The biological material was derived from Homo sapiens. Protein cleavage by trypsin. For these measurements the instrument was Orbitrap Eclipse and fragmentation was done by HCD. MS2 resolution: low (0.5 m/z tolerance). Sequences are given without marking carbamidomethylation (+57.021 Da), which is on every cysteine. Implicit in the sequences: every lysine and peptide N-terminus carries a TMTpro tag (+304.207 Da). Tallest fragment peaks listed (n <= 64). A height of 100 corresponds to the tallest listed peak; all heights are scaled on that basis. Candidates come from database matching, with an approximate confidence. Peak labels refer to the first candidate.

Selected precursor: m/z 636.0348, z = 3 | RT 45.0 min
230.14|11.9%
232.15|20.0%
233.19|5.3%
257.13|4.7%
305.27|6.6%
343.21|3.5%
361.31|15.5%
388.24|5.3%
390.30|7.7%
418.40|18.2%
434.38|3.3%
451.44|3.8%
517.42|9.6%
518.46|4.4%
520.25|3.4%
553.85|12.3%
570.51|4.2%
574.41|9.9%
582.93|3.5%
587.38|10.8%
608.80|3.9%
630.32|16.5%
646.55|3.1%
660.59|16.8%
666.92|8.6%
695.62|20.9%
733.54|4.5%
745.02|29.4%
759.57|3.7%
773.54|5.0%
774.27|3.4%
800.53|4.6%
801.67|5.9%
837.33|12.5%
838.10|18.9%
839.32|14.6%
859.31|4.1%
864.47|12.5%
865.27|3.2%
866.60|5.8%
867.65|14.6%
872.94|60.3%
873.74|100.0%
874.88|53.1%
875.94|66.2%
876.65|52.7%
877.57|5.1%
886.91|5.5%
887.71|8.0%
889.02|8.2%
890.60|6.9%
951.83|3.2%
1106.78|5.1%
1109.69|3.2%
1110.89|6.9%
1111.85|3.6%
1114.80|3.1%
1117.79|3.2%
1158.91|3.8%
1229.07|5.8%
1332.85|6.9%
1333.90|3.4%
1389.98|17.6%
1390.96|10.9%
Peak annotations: 232.15 (y2), 343.21 (y3-18), 361.31 (y3), 390.30 (a1), 418.40 (b1), 517.42 (b2), 518.46 (b2+i), 553.85 (y7^2), 574.41 (b3), 587.38 (y5), 630.32 (precursor-18^3), 660.59 (b7^2), 666.92 (y9^2), 695.62 (y10^2), 745.02 (y11^2), 773.54 (b9^2), 800.53 (b5), 838.10 (b10^2), 866.60 (b11^2), 887.71 (b6), 1106.78 (y7), 1332.85 (y9), 1333.90 (y9+i)
Proposed sequence: LVGPESKPEEGR
Reliability: 99%
Elemental formula: C71[13C]14H142N18[15N]4O26
Share of listed intensity explained: 32%
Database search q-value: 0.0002
Protein: Lysyl oxidase homolog 4 (LOXL4, Q96JB6)
Position in protein: 34-45
Species: Homo sapiens
Order taken from the database: P4-E5, P8-E9